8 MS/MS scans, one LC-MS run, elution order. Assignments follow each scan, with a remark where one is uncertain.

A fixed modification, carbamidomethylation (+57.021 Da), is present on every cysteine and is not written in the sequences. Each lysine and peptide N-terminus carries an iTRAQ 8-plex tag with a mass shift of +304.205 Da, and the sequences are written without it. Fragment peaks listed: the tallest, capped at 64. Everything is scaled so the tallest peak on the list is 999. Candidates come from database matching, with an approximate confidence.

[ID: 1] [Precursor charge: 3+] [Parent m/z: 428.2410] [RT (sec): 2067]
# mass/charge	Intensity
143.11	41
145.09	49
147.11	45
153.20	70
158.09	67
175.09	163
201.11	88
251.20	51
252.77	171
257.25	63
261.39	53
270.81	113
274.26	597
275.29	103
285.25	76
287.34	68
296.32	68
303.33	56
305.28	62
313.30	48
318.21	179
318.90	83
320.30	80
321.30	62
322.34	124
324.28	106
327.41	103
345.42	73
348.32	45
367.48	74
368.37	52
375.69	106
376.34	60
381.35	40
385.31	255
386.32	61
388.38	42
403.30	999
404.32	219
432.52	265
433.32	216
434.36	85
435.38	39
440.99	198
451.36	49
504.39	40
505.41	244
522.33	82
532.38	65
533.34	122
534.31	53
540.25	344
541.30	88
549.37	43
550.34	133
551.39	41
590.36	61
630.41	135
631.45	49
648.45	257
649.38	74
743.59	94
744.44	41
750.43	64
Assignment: no reliable match

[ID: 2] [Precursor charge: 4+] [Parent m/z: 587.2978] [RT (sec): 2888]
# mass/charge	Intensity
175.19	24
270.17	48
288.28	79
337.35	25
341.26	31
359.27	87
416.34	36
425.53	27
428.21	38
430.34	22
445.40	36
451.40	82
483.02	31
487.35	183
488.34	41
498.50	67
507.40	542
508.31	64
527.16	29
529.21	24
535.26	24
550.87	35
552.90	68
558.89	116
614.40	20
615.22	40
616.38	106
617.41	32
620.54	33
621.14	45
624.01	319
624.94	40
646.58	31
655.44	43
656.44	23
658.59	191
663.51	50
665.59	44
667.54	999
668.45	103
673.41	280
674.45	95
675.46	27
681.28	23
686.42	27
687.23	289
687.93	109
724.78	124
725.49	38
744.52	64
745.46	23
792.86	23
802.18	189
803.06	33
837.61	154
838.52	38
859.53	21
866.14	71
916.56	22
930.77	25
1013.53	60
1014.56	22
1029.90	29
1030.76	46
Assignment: GW[Dioxidation]LRDPNASPGDAGEQAIR
Chance of being right: 0.85
Lower-ranked matches: none in contention
Mods: dioxidation on W2 | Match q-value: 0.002
Ions assigned: y1 175.19, y2 288.28, y3-H2O 341.26, y3 359.27, y4 487.35, y4 isotope 488.34, y10(2+) 507.40, y11(2+) 550.87, y5 616.38, y5 isotope 617.41, b8(2+) 624.01, y6-H2O 655.44, b9-H2O(2+) 658.59, b9(2+) 667.54, y6 673.41, y6 isotope 674.45, b12(2+) 802.18, b13(2+) 837.61, y8 859.53, b14(2+) 866.14, y9 916.56, y10 1013.53, y10 isotope 1014.56

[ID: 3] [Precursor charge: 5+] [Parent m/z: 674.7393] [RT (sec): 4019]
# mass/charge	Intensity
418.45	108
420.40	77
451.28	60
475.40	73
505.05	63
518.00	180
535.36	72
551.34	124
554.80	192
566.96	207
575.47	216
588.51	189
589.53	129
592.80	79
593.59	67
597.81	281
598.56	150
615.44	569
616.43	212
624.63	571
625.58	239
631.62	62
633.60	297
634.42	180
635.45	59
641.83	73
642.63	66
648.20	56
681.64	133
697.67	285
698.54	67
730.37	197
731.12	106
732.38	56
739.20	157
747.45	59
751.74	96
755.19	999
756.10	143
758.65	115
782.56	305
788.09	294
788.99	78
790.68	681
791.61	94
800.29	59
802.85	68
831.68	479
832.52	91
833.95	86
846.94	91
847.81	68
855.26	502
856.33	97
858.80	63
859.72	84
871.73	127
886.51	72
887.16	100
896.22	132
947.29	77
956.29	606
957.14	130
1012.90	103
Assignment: LGIAVIHGEAQDAESDLVDGRHS[Phospho]PPM[Oxidation]VR
Chance of being right: 0.70
Lower-ranked matches: LGIAVIHGEAQDAESDLVDGRHS[Phospho]PP[Oxidation]MVR (0.15); LGIAVIHGEAQDAESDLVDGRHS[Phospho]P[Oxidation]PMVR (0.05)
Same sequence; the site is what is uncertain.
Ions assigned, taking the likeliest candidate: b1 418.45, b2 475.40, b7(2+) 505.05, y9(2+) 566.96, b3 588.51, y15(3+) or b9(2+) 597.81, y5 615.44, y5 isotope 616.43, b10(2+) 633.60, b11(2+) 697.67, b12(2+) 755.19, b5 758.65, y6 782.56, y13(2+) or y21(3+) 788.09, b13(2+) 790.68, y14(2+) 831.68, y22(3+) 833.95, b14(2+) 855.26, b6 871.73, y15(2+) 896.22, b16(2+) 956.29, b17(2+) 1012.90

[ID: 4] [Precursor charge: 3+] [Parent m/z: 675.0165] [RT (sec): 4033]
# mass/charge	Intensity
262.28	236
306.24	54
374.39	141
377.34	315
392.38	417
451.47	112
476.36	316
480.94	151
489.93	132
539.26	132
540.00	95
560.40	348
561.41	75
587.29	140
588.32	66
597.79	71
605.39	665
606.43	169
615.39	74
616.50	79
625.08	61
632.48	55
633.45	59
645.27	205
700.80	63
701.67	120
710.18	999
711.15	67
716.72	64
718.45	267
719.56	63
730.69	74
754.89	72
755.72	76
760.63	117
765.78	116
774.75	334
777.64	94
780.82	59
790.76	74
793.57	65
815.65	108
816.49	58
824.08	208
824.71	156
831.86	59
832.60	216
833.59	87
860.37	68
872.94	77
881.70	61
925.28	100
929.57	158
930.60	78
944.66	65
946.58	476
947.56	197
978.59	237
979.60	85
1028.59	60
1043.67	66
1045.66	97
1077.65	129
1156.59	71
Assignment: no confident match

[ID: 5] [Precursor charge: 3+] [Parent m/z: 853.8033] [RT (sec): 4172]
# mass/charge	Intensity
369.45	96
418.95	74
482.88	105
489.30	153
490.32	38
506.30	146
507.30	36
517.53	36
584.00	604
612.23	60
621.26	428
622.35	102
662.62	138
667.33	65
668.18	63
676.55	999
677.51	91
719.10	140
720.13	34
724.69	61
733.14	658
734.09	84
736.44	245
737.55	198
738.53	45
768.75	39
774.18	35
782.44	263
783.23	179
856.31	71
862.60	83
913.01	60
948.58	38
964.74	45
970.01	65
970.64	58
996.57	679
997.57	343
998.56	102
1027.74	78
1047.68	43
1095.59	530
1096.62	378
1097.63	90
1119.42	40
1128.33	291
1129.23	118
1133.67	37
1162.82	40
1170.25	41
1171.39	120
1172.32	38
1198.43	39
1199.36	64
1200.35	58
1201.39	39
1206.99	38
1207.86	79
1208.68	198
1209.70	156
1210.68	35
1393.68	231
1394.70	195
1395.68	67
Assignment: KVQSDGQIVFIDDW[Dioxidation]IR
Chance of being right: 0.85
Lower-ranked matches: none in contention
Mods: dioxidation on W14 | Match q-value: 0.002
Ions assigned: b1(2+) 369.45, b2(2+) 418.95, b3(2+) 482.88, y3-NH3 489.30, y3-NH3 isotope 490.32, y3 506.30, y3 isotope 507.30, b5(2+) 584.00, y4 621.26, y4 isotope 622.35, b7(2+) 676.55, b8(2+) 733.14, y5 736.44, b9(2+) 782.44, y14(2+) 862.60, b3 964.74, b12(2+) 970.01, y7 996.57, y7 isotope 997.57, b13(2+) 1027.74, y8 1095.59, y8 isotope 1096.62, y9 1208.68, y9 isotope 1209.70, y11 1393.68, y11 isotope 1394.70

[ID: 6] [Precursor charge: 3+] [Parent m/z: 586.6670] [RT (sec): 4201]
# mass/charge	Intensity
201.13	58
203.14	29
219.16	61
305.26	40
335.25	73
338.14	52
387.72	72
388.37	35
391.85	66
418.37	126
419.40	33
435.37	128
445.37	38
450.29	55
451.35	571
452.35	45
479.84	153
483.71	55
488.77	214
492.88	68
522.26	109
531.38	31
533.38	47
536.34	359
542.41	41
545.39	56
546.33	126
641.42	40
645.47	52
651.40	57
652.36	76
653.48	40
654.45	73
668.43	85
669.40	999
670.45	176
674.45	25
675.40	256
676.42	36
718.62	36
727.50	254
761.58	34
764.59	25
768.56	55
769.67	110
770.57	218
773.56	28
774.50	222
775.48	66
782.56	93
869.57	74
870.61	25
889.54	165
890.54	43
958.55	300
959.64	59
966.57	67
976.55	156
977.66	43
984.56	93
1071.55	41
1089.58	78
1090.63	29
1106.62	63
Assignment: LQEVDSLW[Dioxidation]K
Chance of being right: 0.90
Lower-ranked matches: none in contention
Mods: dioxidation on W8 | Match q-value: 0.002
Ions assigned: y2(2+) 335.25, b4(2+) 387.72, y3(2+) 391.85, b1 418.37, b1 isotope 419.40, y4(2+) 435.37, b5(2+) 445.37, y1 451.35, y1 isotope 452.35, b6-H2O(2+) 479.84, b6(2+) 488.77, y5(2+) 492.88, b7-H2O(2+) 536.34, y6(2+) 542.41, b7(2+) 545.39, b2 546.33, y2-H2O 651.40, y2-NH3 652.36, y2-NH3 isotope 653.48, b8(2+) 654.45, y2 669.40, y2 isotope 670.45, b3 675.40, b3 isotope 676.42, b4 774.50, b4 isotope 775.48, y3 782.56, y4 869.57, y4 isotope 870.61, b5 889.54, b5 isotope 890.54, b6-H2O 958.55, b6-H2O isotope 959.64, y5-H2O 966.57, b6 976.55, b6 isotope 977.66, y5 984.56, b7 1089.58, b7 isotope 1090.63

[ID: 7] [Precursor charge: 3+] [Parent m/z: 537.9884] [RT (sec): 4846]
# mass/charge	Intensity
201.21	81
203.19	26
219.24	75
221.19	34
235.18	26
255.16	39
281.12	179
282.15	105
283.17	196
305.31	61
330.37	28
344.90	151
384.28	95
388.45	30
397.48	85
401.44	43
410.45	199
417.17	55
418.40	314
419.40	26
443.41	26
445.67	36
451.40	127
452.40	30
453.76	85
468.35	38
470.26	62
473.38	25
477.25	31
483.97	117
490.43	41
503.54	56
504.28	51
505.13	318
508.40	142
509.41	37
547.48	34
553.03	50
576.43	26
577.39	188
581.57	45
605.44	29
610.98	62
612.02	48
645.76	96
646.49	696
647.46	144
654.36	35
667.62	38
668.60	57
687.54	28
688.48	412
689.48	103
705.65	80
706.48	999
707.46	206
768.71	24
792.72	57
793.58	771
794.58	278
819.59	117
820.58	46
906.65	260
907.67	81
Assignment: LIDFLES[Dehydrated]GK
Chance of being right: 0.70
Lower-ranked matches: LIDFLE[Dehydrated]SGK (0.20)
Same sequence; the site is what is uncertain.
Ions assigned, taking the likeliest candidate: y4-H2O(2+) 344.90, b4(2+) 397.48, y5(2+) 410.45, b1 418.40, b1 isotope 419.40, y1 451.40, y1 isotope 452.40, b5(2+) 453.76, y6(2+) 483.97, y2-H2O 490.43, a2 503.54, y2 508.40, b7(2+) 553.03, y3 577.39, b3 646.49, b3 isotope 647.46, y4 706.48, y4 isotope 707.46, b4 793.58, b4 isotope 794.58, y5 819.59, y5 isotope 820.58, b5 906.65, b5 isotope 907.67

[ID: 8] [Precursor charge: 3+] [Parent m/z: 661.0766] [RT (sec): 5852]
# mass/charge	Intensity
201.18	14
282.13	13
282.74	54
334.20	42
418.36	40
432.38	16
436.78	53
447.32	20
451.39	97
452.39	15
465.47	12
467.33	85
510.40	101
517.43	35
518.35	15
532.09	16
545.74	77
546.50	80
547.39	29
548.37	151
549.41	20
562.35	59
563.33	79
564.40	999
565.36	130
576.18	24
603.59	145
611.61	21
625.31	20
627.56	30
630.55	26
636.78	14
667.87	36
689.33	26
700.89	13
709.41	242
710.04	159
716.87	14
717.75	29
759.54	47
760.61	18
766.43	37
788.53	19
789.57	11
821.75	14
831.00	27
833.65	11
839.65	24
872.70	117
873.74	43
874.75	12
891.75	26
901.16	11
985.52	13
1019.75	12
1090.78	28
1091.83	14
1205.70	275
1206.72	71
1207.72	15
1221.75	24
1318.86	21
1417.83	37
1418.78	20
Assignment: IVLELFADIVP[Oxidation]K
Chance of being right: 0.90
Lower-ranked matches: none in contention
Mods: oxidation on P11 | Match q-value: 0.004
Ions assigned: y2(2+) 282.74, b1 418.36, y1 451.39, y1 isotope 452.39, b6(2+) 510.40, b2 517.43, b2 isotope 518.35, y2 564.40, y2 isotope 565.36, b8(2+) 603.59, b3 630.55, b10(2+) 709.41, b5 872.70, b5 isotope 873.74, b6 1019.75, b7 1090.78, b7 isotope 1091.83, b8 1205.70, b8 isotope 1206.72, b9 1318.86, b10 1417.83, b10 isotope 1418.78

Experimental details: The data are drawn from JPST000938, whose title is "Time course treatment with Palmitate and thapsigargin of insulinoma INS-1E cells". The sample was obtained from Rattus rattus. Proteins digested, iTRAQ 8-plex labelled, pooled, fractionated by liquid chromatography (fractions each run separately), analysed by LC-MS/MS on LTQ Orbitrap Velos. The sample: material: INS-1E insulinoma cells; strain: INS-1E. Protease for the digest: trypsin. The instrument in this experiment was LTQ Orbitrap Velos; ions were fragmented by CID. Fragment masses are of low resolution, good to about 0.5 m/z.